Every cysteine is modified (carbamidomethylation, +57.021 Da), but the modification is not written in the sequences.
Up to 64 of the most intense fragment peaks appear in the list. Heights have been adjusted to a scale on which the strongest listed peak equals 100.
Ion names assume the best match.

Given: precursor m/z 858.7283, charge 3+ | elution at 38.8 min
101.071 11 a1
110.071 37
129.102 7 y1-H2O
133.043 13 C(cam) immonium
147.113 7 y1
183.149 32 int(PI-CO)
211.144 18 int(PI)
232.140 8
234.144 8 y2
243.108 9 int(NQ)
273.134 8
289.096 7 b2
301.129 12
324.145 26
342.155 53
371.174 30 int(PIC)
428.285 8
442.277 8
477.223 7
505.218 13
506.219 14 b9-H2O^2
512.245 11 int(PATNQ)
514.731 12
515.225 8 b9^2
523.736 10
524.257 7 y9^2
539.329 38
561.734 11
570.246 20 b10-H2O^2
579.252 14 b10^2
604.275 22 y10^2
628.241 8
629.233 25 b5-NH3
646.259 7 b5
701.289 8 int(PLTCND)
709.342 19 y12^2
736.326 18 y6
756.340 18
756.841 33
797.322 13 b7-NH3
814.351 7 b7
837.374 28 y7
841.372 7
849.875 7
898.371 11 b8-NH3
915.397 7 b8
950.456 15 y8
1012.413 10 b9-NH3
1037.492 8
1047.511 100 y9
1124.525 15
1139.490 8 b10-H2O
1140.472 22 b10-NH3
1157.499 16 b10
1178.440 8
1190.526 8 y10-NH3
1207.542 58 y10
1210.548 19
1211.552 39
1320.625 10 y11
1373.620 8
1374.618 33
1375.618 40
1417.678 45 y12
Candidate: QCNKDPATNQPICPLTCNDLSK
Conf.: confident
Error: -1.6 ppm; Matched intensity: 58%; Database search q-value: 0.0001; Protein match: Mucin-5AC-like (LOC116293413, A0A6P8HLS4); Protein positions: 1206-1227; Precursor neutral mass: 2573.163 Da; Order taken from the database: Q1-C2, N3-D5, P6-A7, C17-L20

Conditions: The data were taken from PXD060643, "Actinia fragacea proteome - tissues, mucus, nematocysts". Organism of origin: Actinia fragacea. For digestion, trypsin was used. The mass spectrometer was Q Exactive HF.